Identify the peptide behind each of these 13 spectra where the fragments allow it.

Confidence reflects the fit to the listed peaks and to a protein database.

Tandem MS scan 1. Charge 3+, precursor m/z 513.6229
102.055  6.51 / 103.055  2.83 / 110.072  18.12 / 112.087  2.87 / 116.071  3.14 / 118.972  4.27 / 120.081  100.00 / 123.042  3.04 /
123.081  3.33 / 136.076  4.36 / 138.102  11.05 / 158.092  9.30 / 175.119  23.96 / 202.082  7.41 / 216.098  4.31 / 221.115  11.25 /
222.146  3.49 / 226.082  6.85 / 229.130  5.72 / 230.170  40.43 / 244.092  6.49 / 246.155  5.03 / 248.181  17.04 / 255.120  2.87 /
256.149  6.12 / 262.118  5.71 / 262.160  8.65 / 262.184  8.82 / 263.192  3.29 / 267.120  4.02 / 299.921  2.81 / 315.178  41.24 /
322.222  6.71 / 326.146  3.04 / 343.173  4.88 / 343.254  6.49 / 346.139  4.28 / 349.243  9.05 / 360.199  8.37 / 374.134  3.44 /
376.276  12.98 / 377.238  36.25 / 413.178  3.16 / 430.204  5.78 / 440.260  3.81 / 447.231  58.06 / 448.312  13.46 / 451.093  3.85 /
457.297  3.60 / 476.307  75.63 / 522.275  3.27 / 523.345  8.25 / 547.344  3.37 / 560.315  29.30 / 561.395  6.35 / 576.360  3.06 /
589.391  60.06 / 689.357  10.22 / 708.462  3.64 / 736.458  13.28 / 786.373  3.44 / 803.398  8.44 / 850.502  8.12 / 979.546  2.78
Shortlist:
1. [TMT6plex]-FVIFNELSNAR - near certain, 99%
Modifications: a TMT 6/10/11-plex tag on the N-terminus | Calculated monoisotopic mass: 1537.8456 Da | Explained intensity: 72% | From protein: Integrator complex subunit 1 (Ints1, Q6P4S8) | Residues whose order the peaks leave open: none
Interpreted peaks:
102.055 Imm-E
112.087 Imm-R-NH3
120.081 Imm-F
158.092 y1-NH3
175.119 y1
202.082 int(SN)
216.098 int(NE-CO)
226.082 int(NE-H2O)
229.130 y2-NH3
230.170 intact tag
244.092 int(NE)
246.155 y2
262.118 int(FN)
343.173 y3-NH3
349.243 a1
360.199 y3
377.238 b1
430.204 y4-NH3
447.231 y4
448.312 a2
476.307 b2
560.315 y5
561.395 a3
589.391 b3
689.357 y6
708.462 a4
736.458 b4
786.373 y7-NH3
803.398 y7
850.502 b5
979.546 b6

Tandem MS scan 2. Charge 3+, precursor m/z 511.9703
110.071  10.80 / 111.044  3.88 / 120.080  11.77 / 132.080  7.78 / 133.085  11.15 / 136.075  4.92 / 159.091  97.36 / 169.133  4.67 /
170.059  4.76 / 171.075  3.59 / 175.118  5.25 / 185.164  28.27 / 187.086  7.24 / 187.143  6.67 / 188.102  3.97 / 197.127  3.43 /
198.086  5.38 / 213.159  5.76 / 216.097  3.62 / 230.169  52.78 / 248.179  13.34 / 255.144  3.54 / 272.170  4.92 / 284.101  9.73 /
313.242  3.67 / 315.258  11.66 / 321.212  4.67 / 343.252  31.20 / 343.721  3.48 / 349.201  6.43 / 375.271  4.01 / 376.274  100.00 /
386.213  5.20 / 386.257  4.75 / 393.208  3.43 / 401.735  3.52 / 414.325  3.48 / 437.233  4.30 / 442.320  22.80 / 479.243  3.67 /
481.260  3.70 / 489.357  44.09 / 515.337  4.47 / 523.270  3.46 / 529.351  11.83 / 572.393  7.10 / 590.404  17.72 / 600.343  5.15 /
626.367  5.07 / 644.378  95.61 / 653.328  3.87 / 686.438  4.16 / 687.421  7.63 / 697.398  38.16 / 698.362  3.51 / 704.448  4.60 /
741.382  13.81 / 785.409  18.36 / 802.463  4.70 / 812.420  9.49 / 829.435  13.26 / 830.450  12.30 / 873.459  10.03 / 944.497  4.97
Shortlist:
1. [TMT6plex]-LVSDWNTLK[TMT6plex] - near certain, 99%
Modifications: a TMT 6/10/11-plex tag on the N-terminus and a TMT 6/10/11-plex tag on K9 | Calculated monoisotopic mass: 1532.8968 Da | Explained intensity: 63% | Residues whose order the peaks leave open: none
Interpreted peaks:
159.091 Imm-W
188.102 int(NT-CO)
198.086 int(NT-H2O)
216.097 int(NT)
230.169 intact tag
315.258 a1
343.252 b1
343.721 y4-H2O++
376.274 y1
414.325 a2
442.320 b2
489.357 y2
529.351 b3
572.393 y3-H2O
590.404 y3
626.367 b4-H2O
644.378 b4
686.438 y4-H2O
687.421 y4-NH3
704.448 y4
802.463 a5
830.450 b5
944.497 b6

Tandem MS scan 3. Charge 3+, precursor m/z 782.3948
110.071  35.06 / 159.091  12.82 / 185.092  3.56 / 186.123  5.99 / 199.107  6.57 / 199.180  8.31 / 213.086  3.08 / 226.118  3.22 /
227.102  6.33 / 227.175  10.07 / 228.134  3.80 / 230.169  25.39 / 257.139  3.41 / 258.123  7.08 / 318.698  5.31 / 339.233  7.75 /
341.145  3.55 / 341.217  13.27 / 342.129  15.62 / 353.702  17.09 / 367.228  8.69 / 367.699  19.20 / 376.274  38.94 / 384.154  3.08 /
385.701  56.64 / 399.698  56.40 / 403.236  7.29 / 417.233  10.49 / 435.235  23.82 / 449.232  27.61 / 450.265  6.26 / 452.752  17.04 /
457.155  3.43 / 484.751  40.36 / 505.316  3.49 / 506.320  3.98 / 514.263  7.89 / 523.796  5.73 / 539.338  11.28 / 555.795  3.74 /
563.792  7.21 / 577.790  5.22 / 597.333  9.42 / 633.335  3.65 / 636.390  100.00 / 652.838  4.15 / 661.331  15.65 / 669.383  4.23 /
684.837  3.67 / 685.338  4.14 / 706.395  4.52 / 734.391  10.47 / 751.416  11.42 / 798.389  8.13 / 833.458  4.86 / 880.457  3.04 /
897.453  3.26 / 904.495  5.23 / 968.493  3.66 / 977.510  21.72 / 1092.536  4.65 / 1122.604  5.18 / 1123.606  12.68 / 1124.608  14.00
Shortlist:
1. [TMT6plex]-HM[Oxidation]FHVAWVDPEDPYK[TMT6plex] - near certain, 99%
Modifications: a TMT 6/10/11-plex tag on the N-terminus, oxidation on M2 and a TMT 6/10/11-plex tag on K15 | Calculated monoisotopic mass: 2344.1716 Da | Explained intensity: 69% | From protein: Acetyl-CoA carboxylase 1 (Acaca, Q5SWU9) | Residues whose order the peaks leave open: none
Interpreted peaks:
110.071 Imm-H
159.091 Imm-W
185.092 int(DP-CO)
199.107 int(PE-CO)
213.086 int(DP)
227.102 int(PE)
230.169 intact tag
258.123 int(AW)
318.698 y3++
339.233 a1
342.129 int(DPE)
367.228 b1
367.699 y4-NH3++
376.274 y1
399.698 b4++
449.232 b5++
450.265 b2-CH4SO
457.155 int(DPED)
484.751 b6++
514.263 b2
539.338 y2
577.790 b7++
597.333 b3-CH4SO
633.335 a3
636.390 y3
661.331 b3
684.837 b9++
685.338 b9++ isotope
734.391 y4-NH3
751.416 y4
798.389 b4
833.458 b5-CH4SO
880.457 y5
897.453 b5
904.495 b6-CH4SO
968.493 b6
977.510 y6
1092.536 y7

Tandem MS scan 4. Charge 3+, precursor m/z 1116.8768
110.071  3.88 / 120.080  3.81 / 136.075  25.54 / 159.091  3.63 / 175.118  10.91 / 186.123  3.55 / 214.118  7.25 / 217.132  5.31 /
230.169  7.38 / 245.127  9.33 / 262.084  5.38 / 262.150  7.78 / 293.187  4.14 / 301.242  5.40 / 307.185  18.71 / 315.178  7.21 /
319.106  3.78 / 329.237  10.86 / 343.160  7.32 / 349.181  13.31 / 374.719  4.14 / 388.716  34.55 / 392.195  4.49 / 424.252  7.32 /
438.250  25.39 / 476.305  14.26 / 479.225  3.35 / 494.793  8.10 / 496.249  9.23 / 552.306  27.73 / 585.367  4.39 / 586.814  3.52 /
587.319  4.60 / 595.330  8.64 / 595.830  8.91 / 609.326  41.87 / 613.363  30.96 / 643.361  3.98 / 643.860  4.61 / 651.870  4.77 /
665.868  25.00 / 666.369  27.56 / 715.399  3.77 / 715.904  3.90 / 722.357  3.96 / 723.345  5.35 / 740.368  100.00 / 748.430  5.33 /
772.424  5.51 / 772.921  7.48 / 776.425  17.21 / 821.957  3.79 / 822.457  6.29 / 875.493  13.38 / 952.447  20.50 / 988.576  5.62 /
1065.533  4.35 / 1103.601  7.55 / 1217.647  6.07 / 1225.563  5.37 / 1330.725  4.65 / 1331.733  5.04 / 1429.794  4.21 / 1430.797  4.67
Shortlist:
1. [TMT6plex]-VFHYVLDNLVNVM[Oxidation]NGYC[Carbamidomethyl]LPDPFFSSR - near certain, 99%
Modifications: a TMT 6/10/11-plex tag on the N-terminus, oxidation on M13 and carbamidomethylation on C17 | Calculated monoisotopic mass: 3347.6310 Da | Explained intensity: 91% | From protein: Acetyl-CoA carboxylase 1 (Acaca, Q5SWU9) | Residues whose order the peaks leave open: M13-Y16, P19-D20, P21-F22
Interpreted peaks:
110.071 Imm-H
120.080 Imm-F
136.075 Imm-Y
175.118 y1
186.123 int(VN-CO)
214.118 int(VN)
217.132 int(PF-CO)
230.169 intact tag
245.127 int(PF)
262.084 int(M[Oxidation]N)
262.150 y2
301.242 a1
307.185 b3++
319.106 int(M[Oxidation]NG)
329.237 b1
343.160 int(LDN)
349.181 y3
388.716 b4++
392.195 int(PFF)
438.250 b5++
476.305 b2
479.225 y4-NH3
494.793 b6++
496.249 y4
552.306 b7++
585.367 a3
609.326 b8++
613.363 b3
665.868 b9++
666.369 b9++ isotope
715.399 b10++
715.904 b10++ isotope
722.357 y6-H2O
723.345 y6-NH3
740.368 y6
748.430 a4
772.424 b11++
772.921 b11++ isotope
776.425 b4
821.957 b12++
822.457 b12++ isotope
875.493 b5
952.447 y8
988.576 b6
1065.533 y9
1103.601 b7
1217.647 b8
1225.563 y10
1330.725 b9
1331.733 b9 isotope
1429.794 b10
1430.797 b10 isotope

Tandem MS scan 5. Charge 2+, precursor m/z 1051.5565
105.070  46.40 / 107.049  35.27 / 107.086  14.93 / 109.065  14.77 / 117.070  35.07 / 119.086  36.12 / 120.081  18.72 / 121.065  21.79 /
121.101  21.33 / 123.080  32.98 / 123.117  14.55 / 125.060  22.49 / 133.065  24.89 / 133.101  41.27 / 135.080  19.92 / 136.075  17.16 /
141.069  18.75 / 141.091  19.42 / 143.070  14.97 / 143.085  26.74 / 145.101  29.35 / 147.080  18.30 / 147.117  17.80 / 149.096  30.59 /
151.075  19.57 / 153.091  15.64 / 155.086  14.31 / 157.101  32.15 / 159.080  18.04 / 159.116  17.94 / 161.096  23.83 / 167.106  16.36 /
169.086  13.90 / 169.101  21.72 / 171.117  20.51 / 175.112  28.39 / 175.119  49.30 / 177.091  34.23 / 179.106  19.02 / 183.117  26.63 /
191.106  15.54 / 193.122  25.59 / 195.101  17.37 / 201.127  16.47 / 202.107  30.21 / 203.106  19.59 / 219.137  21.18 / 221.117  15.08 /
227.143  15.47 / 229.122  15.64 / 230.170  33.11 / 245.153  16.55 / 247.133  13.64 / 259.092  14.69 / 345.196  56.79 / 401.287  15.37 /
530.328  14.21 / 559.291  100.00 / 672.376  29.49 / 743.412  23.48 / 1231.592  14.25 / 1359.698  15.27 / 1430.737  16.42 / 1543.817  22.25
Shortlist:
1. [TMT6plex]-DVDLATEEEVLEELLR - near certain, 99%
Modifications: a TMT 6/10/11-plex tag on the N-terminus | Calculated monoisotopic mass: 2101.0993 Da | Explained intensity: 25% | From protein: Nibrin (Nbn, Q9R207) | Residues whose order the peaks leave open: V2-D3, T6-E9, V10-E12
Interpreted peaks:
175.119 y1
230.170 intact tag
345.196 b1
401.287 y3
530.328 y4
559.291 b3
672.376 b4
743.412 b5
1231.592 b9
1359.698 y11
1430.737 y12
1543.817 y13

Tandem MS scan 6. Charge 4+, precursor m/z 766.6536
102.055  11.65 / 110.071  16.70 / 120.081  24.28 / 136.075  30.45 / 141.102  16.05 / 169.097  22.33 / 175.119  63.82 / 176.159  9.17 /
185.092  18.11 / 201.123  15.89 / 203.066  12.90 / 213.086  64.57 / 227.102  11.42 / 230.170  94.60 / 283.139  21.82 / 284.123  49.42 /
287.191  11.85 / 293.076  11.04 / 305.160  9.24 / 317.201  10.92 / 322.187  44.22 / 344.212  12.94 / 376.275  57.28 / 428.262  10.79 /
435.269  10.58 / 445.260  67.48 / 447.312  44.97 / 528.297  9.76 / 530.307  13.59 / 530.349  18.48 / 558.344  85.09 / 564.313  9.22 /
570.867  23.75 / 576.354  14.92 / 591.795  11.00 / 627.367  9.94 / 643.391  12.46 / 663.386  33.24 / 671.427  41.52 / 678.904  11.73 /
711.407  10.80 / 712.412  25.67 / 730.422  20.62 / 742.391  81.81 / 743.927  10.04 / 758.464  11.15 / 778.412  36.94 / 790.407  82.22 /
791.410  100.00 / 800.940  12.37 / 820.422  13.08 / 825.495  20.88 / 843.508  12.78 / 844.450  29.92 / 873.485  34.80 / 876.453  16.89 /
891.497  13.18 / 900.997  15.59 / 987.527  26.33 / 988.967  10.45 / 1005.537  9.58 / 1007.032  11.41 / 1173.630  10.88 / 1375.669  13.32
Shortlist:
1. [TMT6plex]-SQILSDNPDISDETDIIK[TMT6plex]EGM[Oxidation]IR - very likely, 90%
Modifications: a TMT 6/10/11-plex tag on the N-terminus, a TMT 6/10/11-plex tag on K18 and oxidation on M21 | Calculated monoisotopic mass: 3062.5847 Da | Explained intensity: 31% | From protein: WD repeat and HMG-box DNA-binding protein 1 (Wdhd1, P59328) | Residues whose order the peaks leave open: P8-I10, S11-I22
Interpreted peaks:
102.055 Imm-E
175.119 y1
230.170 intact tag
317.201 b1
428.262 y4-CH4SO
445.260 b2
530.349 a3
558.344 b3
671.427 b4
758.464 b5
844.450 y13-CH4SO++
873.485 b6
876.453 y13++
987.527 b7

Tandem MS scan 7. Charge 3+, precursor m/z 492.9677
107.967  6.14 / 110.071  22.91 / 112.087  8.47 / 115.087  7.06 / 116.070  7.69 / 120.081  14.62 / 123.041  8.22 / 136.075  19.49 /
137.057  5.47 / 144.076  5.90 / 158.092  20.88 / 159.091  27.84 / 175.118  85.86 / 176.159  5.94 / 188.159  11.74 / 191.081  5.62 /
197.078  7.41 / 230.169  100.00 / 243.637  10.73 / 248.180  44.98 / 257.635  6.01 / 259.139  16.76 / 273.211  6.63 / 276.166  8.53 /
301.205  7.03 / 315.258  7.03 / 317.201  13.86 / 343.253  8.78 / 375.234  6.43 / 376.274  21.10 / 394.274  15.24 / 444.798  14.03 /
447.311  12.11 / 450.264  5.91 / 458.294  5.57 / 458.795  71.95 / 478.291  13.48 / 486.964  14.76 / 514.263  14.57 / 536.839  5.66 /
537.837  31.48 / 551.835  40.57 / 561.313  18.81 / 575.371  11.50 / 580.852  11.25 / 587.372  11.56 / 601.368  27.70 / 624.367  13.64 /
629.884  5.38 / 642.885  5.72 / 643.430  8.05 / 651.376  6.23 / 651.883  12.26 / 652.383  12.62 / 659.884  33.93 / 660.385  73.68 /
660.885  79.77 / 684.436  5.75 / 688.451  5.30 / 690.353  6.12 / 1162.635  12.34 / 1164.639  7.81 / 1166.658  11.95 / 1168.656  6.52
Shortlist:
1. [TMT6plex]-SLK[TMT6plex]EWVTR - near certain, 99%
Modifications: a TMT 6/10/11-plex tag on the N-terminus and a TMT 6/10/11-plex tag on K3 | Calculated monoisotopic mass: 1475.8866 Da | Explained intensity: 43% | From protein: E3 ubiquitin-protein ligase RNF213 (Rnf213, E9Q555) | Residues whose order the peaks leave open: L2-K3
Interpreted peaks:
112.087 Imm-R-NH3
158.092 y1-NH3
159.091 Imm-W
175.118 y1
230.169 intact tag
259.139 y2-NH3
276.166 y2
317.201 b1
375.234 y3
394.274 b3++
458.795 b4++
486.964 parent-H2O+++
551.835 b5++
561.313 y4
580.852 y7++
601.368 b6++
642.885 b7-H2O++
690.353 y5

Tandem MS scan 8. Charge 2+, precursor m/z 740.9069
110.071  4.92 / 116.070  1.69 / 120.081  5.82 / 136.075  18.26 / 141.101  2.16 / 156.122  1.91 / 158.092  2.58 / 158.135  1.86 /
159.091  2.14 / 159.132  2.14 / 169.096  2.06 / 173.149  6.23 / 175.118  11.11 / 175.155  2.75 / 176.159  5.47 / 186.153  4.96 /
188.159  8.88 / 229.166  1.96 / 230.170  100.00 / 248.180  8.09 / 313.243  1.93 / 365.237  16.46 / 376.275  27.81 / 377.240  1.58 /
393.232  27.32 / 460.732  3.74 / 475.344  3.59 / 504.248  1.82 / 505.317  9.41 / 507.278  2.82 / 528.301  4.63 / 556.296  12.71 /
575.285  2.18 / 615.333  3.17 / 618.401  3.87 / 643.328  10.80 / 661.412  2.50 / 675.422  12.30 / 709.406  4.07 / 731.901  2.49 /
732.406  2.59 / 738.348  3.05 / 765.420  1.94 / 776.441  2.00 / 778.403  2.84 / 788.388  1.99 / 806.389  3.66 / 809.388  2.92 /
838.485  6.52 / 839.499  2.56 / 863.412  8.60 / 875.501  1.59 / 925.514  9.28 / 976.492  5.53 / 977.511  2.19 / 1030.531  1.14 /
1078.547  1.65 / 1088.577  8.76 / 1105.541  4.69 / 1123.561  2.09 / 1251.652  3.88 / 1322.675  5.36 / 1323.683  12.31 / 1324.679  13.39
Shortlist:
1. [TMT6plex]-YYSYGLEK[TMT6plex] - near certain, 99%
Modifications: a TMT 6/10/11-plex tag on the N-terminus and a TMT 6/10/11-plex tag on K8 | Calculated monoisotopic mass: 1479.8015 Da | Explained intensity: 65% | From protein: La-related protein 1 (Larp1, Q6ZQ58) | Residues whose order the peaks leave open: none
Interpreted peaks:
136.075 Imm-Y
230.170 intact tag
365.237 a1
376.275 y1
393.232 b1
505.317 y2
528.301 a2
556.296 b2
615.333 a3
618.401 y3
643.328 b3
675.422 y4
731.901 parent-H2O++
732.406 parent-H2O++ isotope
806.389 b4
838.485 y5
863.412 b5
925.514 y6
976.492 b6
1088.577 y7
1105.541 b7

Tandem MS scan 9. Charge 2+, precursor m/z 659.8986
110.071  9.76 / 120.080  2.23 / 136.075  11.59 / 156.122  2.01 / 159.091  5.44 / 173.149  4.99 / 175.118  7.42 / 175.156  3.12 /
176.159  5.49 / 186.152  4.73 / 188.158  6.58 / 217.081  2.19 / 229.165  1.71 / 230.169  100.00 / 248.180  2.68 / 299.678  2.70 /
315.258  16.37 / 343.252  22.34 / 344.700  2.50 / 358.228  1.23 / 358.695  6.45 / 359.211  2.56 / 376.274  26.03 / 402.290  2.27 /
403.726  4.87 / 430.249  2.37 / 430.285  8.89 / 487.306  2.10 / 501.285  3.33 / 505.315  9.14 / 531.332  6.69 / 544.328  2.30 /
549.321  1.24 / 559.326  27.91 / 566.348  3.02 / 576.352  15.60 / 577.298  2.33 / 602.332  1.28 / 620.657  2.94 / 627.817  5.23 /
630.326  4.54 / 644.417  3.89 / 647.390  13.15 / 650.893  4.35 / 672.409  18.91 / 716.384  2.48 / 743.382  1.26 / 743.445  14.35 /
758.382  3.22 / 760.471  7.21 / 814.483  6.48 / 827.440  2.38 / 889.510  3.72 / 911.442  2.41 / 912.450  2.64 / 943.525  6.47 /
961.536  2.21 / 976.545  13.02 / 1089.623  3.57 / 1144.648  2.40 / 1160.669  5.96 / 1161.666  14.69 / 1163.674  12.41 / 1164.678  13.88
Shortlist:
1. [TMT6plex]-LSELAAEK[TMT6plex] - near certain, 99%
Modifications: a TMT 6/10/11-plex tag on the N-terminus and a TMT 6/10/11-plex tag on K8 | Calculated monoisotopic mass: 1317.7910 Da | Explained intensity: 64% | From protein: WD repeat and HMG-box DNA-binding protein 1 (Wdhd1, P59328) | Residues whose order the peaks leave open: none
Interpreted peaks:
217.081 int(SE)
230.169 intact tag
315.258 a1
343.252 b1
376.274 y1
402.290 a2
430.285 b2
487.306 y2-H2O
505.315 y2
531.332 a3
559.326 b3
576.352 y3
644.417 a4
647.390 y4
650.893 parent-H2O++
672.409 b4
743.445 b5
760.471 y5
814.483 b6
889.510 y6
943.525 b7
976.545 y7

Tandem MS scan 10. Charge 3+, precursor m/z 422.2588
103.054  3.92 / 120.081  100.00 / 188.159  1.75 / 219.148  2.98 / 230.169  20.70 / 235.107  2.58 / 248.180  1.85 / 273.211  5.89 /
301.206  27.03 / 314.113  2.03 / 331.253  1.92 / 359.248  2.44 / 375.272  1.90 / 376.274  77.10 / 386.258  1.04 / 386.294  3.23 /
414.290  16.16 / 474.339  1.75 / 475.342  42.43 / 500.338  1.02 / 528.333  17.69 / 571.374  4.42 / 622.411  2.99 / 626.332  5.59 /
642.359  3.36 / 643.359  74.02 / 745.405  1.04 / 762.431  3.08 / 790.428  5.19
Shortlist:
1. [TMT6plex]-ALNDFVK[TMT6plex] - near certain, 99%
Modifications: a TMT 6/10/11-plex tag on the N-terminus and a TMT 6/10/11-plex tag on K7 | Calculated monoisotopic mass: 1263.7593 Da | Explained intensity: 93% | Residues whose order the peaks leave open: none
Interpreted peaks:
120.081 Imm-F
230.169 intact tag
273.211 a1
301.206 b1
359.248 y1-NH3
376.274 y1
386.294 a2
414.290 b2
475.342 y2
500.338 a3
528.333 b3
622.411 y3
626.332 b4-NH3
643.359 b4
762.431 a5
790.428 b5

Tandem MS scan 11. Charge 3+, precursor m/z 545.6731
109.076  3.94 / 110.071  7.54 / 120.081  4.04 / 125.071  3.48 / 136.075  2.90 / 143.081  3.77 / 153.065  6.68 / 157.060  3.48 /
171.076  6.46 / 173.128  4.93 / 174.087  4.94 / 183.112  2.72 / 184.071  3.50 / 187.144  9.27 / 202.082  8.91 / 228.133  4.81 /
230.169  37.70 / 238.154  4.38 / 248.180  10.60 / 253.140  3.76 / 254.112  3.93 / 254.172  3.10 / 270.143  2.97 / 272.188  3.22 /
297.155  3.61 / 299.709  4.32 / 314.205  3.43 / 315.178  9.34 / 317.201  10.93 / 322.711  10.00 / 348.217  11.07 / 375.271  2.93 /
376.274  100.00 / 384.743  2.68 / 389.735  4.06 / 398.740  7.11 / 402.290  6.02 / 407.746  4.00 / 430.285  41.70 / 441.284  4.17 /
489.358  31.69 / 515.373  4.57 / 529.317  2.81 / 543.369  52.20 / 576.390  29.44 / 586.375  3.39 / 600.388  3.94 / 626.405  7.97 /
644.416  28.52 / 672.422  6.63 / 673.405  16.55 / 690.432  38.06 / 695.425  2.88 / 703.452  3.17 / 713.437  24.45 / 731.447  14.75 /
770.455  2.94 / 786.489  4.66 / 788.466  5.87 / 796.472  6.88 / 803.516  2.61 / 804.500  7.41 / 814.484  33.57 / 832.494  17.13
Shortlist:
1. [TMT6plex]-SLLTSTINSIK[TMT6plex] - near certain, 99%
Modifications: a TMT 6/10/11-plex tag on the N-terminus and a TMT 6/10/11-plex tag on K11 | Calculated monoisotopic mass: 1634.0020 Da | Explained intensity: 74% | From protein: Unconventional myosin-Va (Myo5a, Q99104) | Residues whose order the peaks leave open: none
Interpreted peaks:
174.087 int(NS-CO)
184.071 int(NS-H2O)
202.082 int(NS)
228.133 int(IN)
230.169 intact tag
317.201 b1
376.274 y1
402.290 a2
430.285 b2
489.358 y2
515.373 a3
543.369 b3
576.390 y3
626.405 b4-H2O
644.416 b4
672.422 y4-H2O
673.405 y4-NH3
690.432 y4
703.452 a5
713.437 b5-H2O
731.447 b5
786.489 y5-NH3
803.516 y5
804.500 a6
814.484 b6-H2O
832.494 b6

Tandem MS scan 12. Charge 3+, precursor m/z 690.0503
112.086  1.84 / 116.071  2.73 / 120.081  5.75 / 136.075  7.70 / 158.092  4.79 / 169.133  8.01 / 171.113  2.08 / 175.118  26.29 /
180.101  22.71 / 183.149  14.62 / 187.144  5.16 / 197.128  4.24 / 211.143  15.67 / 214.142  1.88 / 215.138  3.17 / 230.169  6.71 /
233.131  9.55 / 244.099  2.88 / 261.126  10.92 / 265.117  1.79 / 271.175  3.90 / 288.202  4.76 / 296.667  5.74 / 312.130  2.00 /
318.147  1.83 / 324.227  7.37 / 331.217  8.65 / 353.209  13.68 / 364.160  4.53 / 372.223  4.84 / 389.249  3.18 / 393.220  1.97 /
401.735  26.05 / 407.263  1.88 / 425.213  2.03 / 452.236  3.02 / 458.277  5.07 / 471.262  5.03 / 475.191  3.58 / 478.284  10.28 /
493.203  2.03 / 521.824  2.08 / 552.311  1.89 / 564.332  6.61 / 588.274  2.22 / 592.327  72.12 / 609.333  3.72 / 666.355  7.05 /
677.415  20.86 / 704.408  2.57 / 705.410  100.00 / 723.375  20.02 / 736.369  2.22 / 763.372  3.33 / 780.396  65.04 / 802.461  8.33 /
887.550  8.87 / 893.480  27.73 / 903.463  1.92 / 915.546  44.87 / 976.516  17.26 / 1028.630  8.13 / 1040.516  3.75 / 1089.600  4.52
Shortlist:
1. [TMT6plex]-TFNLPLLM[Oxidation]LGGGGYTIR - near certain, 99%
Modifications: a TMT 6/10/11-plex tag on the N-terminus and oxidation on M8 | Calculated monoisotopic mass: 2067.1390 Da | Explained intensity: 83% | From protein: Histone deacetylase 2 (Hdac2, P70288) | Residues whose order the peaks leave open: none
Interpreted peaks:
112.086 Imm-R-NH3
120.081 Imm-F
136.075 Imm-Y
158.092 y1-NH3
171.113 int(LG)
175.118 y1
183.149 int(LP-CO)
187.144 int(TI-CO)
197.128 int(TI-H2O)
211.143 int(LP)
215.138 int(TI)
230.169 intact tag
233.131 int(LM[Oxidation]-CO)
261.126 int(LM[Oxidation])
265.117 int(YT)
271.175 y2-NH3
288.202 y2
318.147 int(M[Oxidation]LG)
324.227 int(LPL)
331.217 b1
372.223 y3-NH3
389.249 y3
471.262 int(PLLM[Oxidation])
478.284 b2
552.311 y4
564.332 a3
592.327 b3
609.333 y5
666.355 y6
677.415 a4
705.410 b4
723.375 y7
763.372 y8-NH3
780.396 y8
802.461 b5
887.550 a6
893.480 y9
915.546 b6
976.516 y10-CH4SO
1028.630 b7
1040.516 y10
1089.600 y11-CH4SO

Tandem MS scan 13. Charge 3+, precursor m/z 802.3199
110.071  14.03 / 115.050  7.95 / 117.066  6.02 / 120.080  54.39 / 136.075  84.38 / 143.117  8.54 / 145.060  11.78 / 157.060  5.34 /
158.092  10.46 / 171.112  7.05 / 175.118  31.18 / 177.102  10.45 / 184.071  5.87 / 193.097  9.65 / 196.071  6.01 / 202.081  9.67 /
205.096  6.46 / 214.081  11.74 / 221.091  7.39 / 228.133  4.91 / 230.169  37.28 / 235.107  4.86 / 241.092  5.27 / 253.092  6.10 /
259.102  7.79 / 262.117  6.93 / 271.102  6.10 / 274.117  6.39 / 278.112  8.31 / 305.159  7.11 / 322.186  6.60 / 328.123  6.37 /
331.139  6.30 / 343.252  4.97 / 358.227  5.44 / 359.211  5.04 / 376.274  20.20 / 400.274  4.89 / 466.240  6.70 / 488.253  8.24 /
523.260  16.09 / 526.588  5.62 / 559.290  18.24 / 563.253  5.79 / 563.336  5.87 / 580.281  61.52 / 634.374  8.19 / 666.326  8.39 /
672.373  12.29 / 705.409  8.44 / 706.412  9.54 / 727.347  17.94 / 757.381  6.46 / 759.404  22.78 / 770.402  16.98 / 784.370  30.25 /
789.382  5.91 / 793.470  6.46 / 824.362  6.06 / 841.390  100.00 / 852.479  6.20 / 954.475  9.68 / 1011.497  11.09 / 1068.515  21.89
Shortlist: unidentified

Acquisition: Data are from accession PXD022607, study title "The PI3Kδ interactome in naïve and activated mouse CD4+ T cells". The sample was sourced from Mus musculus. Conditions of this sample: material: CD4+ T cell blasts; extract: streptavidin affinity purification; mixed: p110δ-AviTag vs control pull-down, unstimulated vs TCR-stimulated. Proteins were subjected to digestion with trypsin. Recorded with HCD fragmentation (instrument: Q Exactive Plus).